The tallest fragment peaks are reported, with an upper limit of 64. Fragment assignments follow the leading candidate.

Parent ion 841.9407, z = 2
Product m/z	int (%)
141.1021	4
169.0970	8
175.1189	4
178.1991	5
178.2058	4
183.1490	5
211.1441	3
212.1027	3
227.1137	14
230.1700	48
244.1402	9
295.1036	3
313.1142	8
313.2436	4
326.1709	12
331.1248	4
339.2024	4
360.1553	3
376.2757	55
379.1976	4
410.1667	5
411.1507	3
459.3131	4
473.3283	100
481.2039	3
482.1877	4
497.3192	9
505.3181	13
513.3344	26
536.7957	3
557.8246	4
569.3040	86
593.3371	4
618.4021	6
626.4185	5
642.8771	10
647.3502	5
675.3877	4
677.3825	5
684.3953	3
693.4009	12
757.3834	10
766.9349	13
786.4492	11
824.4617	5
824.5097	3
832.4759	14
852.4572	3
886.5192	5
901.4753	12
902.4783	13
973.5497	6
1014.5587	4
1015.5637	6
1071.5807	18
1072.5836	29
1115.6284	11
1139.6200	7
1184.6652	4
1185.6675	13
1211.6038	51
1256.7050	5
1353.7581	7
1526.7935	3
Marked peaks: y1+ 376.2757 | intact tag 230.1700 | y2+ 513.3344 | y7+ 1071.5807 | y5+ isotope 902.4783 | y5+ 901.4753 | y4+ 786.4492 | b3-H2O+ 313.1142 | y3+ 626.4185 | b4-H2O+ 410.1667 | y8+ 1184.6652 | b3+ 331.1248 | PALG internal 339.2024 | y6+ 1014.5587 | b5-NH3+ 482.1877 | b4-NH3+ 411.1507 | b5-H2O+ 481.2039
Interpretation: ESNPALGIDC[Carbamidomethyl]LHK[TMT6plex] (99%)
Modifications: carbamidomethylation on C10 and a TMT 6/10/11-plex tag on K13
Elemental formula: C69[13C]4H120N19[15N]O23S
Precursor mass error: +0.5 ppm
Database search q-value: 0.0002
Protein match: T-complex protein 1 subunit epsilon (Cct5, P80316)
Organism: Mus musculus
Precursor neutral mass: 1681.867 Da

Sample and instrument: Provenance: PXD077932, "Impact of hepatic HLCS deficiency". The sample was sourced from Mus musculus. Conditions of this sample: run type: fraction series; material: liver; genotype: Hlcs floxed; time: 24 h fasted; tmt mix: eGFP-injected control and iCre-injected Hlcs liver knockout; fraction: 18. The enzyme used for digestion was trypsin. Spectra from Orbitrap Fusion Lumos, fragmentation method HCD.